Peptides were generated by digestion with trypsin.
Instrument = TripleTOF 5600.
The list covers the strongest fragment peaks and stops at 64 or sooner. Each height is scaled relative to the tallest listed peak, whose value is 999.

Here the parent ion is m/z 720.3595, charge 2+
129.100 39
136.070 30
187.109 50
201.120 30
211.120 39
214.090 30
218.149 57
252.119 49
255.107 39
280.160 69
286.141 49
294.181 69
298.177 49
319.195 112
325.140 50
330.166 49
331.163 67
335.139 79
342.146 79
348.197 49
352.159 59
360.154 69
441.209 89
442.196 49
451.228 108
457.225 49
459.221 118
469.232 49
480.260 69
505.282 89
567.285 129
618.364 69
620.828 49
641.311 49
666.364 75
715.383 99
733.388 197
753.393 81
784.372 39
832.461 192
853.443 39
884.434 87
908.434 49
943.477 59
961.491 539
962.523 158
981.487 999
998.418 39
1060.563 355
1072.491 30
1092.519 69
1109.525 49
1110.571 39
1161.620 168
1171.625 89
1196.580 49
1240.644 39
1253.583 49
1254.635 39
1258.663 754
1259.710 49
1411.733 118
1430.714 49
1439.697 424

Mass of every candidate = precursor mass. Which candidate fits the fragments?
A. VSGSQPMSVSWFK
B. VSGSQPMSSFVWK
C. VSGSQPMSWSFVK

VSGSQPMSVSWFK, option A.

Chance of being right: 90%
Annotated peaks:
y2 294.181
y3 480.260
y4 567.285
y5 666.364
y6 753.393
y7 884.434
y8 981.487
y10 1196.580
y11 1253.583
b2 187.109
b4 331.163
b5 459.221
y9-NH3 1092.519
b5-H2O 441.209
b5-NH3 442.196
parent 1439.697
int. SGSQ 360.154